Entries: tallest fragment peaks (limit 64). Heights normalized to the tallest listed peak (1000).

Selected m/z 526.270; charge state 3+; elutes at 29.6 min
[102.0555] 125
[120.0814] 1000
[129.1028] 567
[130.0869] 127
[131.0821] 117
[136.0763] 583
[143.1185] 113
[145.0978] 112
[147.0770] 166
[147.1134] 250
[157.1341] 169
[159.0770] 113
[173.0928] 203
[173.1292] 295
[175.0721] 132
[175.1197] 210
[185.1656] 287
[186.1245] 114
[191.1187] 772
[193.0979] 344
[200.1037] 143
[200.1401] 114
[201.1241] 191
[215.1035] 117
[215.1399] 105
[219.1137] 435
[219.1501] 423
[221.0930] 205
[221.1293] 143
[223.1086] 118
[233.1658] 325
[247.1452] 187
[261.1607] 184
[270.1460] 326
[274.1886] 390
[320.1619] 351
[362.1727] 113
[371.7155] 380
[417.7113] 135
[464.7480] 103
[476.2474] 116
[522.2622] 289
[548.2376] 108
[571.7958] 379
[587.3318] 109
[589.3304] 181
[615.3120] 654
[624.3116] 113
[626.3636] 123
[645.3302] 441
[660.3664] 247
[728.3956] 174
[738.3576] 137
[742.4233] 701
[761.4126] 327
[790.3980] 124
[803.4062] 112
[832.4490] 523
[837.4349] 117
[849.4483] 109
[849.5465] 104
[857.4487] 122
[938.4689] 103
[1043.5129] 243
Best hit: SSIFVDADPDQVRK (firm)
Elemental formula: C68H109N19O24 | Bonds covered: 8 of 13 | Residues whose order the peaks leave open: P9-R13
Ion assignments:
y1: 147.1134
y6: 742.4233
y6^2+: 371.7155
y7: 857.4487
y8^2+: 464.7480
y9: 1043.5129
y9^2+: 522.2622
y10^2+: 571.7958
y11^2+: 645.3302
b2: 175.0721
y1-18: 129.1028
y1-17: 130.0869
b3-18: 270.1460
a2: 147.0770
internal FVD: 362.1727
immonium F: 120.0814

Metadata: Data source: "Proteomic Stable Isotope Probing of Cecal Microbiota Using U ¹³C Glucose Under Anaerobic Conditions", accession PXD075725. Digestion: trypsin. Fragmentation was carried out by HCD, with Orbitrap Fusion Lumos as the instrument.